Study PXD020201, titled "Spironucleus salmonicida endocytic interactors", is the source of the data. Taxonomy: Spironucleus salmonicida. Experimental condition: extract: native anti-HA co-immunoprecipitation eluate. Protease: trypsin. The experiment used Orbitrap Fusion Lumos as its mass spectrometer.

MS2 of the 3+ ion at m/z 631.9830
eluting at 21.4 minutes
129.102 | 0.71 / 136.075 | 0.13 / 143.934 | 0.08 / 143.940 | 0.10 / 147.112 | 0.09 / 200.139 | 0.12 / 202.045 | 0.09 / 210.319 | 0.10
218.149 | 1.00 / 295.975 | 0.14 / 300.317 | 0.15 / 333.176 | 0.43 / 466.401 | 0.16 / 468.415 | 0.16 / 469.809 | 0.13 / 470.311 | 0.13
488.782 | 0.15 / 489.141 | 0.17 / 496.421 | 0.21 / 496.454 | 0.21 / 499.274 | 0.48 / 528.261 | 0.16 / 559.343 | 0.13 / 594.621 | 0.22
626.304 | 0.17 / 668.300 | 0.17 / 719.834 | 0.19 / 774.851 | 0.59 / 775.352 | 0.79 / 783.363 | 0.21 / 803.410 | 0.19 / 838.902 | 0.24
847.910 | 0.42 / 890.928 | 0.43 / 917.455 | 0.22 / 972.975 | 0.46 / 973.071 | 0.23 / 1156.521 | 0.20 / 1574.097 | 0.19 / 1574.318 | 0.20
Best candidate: ISKQGYYHNEDLIDAK, confident, 99%
PTMs: none
Calculated mass: 1892.9268 Da
Precursor mass error: +0.2 ppm
Intensity explained: 54%
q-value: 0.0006
Protein: Clathrin heavy chain (SS50377_14164, V6LQ88)
Position in protein: 1618-1633
Organism: Spironucleus salmonicida
Order taken from the database: S2-K3, Q4-H8, E10-D11
Peak labels:
ion	m/z
y(1)	147.112
y(2)	218.149
y(3)	333.176
y(5)	559.343
y(7)	803.410
y(8)	917.455
y(13)^2+	783.363
y(15)^2+	890.928
b(11)^2+	668.300
b(14)^2+	838.902
y(1)-18	129.102
y(2)-18	200.139
y(13)-17^2+	774.851
parent-17^3+	626.304
immonium Y	136.075
y(13)-17^2+ isotope	775.352